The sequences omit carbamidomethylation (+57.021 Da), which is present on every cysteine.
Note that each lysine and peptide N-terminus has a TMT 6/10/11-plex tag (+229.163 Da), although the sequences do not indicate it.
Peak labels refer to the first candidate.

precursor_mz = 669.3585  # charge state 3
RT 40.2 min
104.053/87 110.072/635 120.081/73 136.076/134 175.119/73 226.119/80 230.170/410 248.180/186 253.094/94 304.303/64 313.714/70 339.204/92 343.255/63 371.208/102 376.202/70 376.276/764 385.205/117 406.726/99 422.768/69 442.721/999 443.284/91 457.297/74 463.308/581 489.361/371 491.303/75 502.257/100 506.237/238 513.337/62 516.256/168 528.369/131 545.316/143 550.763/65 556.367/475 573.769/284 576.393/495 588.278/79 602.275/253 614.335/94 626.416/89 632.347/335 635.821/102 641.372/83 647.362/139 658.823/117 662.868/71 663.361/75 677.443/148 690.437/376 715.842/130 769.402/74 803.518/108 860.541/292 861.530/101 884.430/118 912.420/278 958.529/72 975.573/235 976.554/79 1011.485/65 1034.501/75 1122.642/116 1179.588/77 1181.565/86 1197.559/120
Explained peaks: 110.072 is imm H; 120.081 is imm F; 230.170 is cleaved tag; 253.094 is int(HD); 376.202 is b5-H2O^2; 376.276 is y1; 385.205 is b5^2; 442.721 is b6^2; 463.308 is y2; 516.256 is b7^2; 545.316 is b3; 573.769 is b8^2; 576.393 is y3; 602.275 is b9^2; 614.335 is b4-H2O; 632.347 is b4; 658.823 is b10^2; 663.361 is precursor-H2O^3; 690.437 is y4; 715.842 is b11^2; 769.402 is b5; 803.518 is y5; 860.541 is y6; 884.430 is b6; 958.529 is y7-NH3; 975.573 is y7; 1122.642 is y8
Peptide: DSLSHDFN[+0.9840]GLNLSK - firm
Mods: deamidation on N8
Formula: C82[13C]8H142N20[15N]2O29
Calculated mass: 2005.0522 Da
Mass error: +0.7 ppm
Bond coverage: 11 of 13
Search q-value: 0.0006
Protein: UPF2, regulator of nonsense mediated mRNA decay (Upf2, A0ABK0L3P4)
Position in protein: 194-207
Organism: Rattus norvegicus
Measured neutral mass: 2005.054 Da
Residues the ladder does not order: D1-L3

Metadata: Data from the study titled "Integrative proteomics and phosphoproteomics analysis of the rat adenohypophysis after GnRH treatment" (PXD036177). The sample is from Rattus norvegicus. Recorded for this sample: material: adenohypophysis; multiplexed conditions: negative control and GnRH (gonadorelin) treated. The sample was digested using trypsin. Fragment spectra were generated by HCD and measured on Q Exactive HF.